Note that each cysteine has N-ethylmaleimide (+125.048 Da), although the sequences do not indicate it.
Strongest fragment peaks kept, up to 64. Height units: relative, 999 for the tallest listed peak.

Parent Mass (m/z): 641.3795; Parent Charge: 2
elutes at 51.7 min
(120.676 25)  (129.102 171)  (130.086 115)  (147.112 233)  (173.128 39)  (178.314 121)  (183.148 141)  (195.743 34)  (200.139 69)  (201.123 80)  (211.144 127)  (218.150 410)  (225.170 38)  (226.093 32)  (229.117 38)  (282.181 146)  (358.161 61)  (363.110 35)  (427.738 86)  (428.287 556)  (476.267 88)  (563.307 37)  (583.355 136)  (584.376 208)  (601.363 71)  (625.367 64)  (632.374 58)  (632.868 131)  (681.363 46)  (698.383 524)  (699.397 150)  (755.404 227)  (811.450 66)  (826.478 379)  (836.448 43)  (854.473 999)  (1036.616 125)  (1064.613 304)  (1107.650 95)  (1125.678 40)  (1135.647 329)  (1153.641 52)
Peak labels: y(1) +K = 147.112 | y(2) +A = 218.150 | y(4) +PL = 428.287 | y(6) +GV = 584.376 | y(7) +N(+0.98) = 699.397 | b(5) = 583.355 | b(6) +N(+0.98) = 698.383 | b(7) +G = 755.404 | b(8) +V = 854.473 | b(8)^2+ = 427.738 | b(9)^2+ +P = 476.267 | b(10) +L = 1064.613 | b(11) +A = 1135.647 | y(1)-H2O = 129.102 | y(1)-NH3 = 130.086 | y(2)-H2O = 200.139 | y(2)-NH3 = 201.123 | y(11)-H2O = 1107.650 | b(6)-NH3 = 681.363 | a(8) = 826.478 | a(10) = 1036.616 | precursor-H2O^2+ = 632.374 | precursor-NH3^2+ = 632.868 | internal-PL-CO = 183.148 | internal-PL = 211.144 | internal-PLA = 282.181 | internal-LEN(+0.98) = 358.161
ID: RLALEN(+0.98)GVPLAK, 99%
Calculated mass: 1280.7452 Da
Error: -0.6 ppm
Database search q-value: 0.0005

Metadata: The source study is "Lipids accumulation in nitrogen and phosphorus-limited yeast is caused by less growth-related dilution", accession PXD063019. The study's record names Yarrowia lipolytica and Rhodotorula toruloides. Experimental condition: strain: IFO0880; material: cells; method: label-free data-dependent acquisition, Orbitrap Fusion Lumos. Proteolysis was carried out with trypsin. These are HCD spectra.